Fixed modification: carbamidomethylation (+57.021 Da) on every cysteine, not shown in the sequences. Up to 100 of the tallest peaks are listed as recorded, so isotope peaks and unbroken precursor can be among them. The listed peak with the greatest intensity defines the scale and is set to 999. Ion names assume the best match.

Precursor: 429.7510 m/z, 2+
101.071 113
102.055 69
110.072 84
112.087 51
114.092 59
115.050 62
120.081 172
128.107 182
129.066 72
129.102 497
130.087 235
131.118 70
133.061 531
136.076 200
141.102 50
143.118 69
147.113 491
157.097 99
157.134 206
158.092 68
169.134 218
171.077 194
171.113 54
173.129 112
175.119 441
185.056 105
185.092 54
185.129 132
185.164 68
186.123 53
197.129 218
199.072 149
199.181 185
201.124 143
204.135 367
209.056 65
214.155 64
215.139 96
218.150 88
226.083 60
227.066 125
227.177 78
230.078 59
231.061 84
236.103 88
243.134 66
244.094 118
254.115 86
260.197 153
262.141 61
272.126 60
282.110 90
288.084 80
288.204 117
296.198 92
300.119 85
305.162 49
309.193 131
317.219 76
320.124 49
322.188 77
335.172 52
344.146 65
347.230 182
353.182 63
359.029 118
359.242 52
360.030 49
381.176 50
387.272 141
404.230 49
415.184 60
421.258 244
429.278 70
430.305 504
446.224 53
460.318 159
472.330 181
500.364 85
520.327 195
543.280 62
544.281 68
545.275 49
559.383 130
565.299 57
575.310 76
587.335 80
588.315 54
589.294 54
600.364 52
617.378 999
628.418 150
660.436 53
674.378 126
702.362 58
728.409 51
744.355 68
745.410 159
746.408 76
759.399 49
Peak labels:
ion	m/z
y1-H2O	129.102
y1	147.113
y1-NH3	130.087
a2	157.134
y7	745.410
y2-NH3	201.124
b2	185.129
y6	674.378
y2	218.150
y7 isotope	746.408
y5	575.310
imm E	102.055
Ranked matches:
  LAVDEIAK (confidence 90%)
Matched intensity: 18% | Bond coverage: 5 of 7 | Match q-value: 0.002 | Species: Bombyx mori | Order not shown by the fragments: D4-I6

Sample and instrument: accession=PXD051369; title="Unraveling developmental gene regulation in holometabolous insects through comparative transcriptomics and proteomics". Taxonomy: Bombyx mori. Sample details: material: whole animal; time: pupa, day 3 post-pupation; stage: pupa. The protease used was trypsin. The fragmentation method was HCD, and the measurements were made on Orbitrap Exploris 480.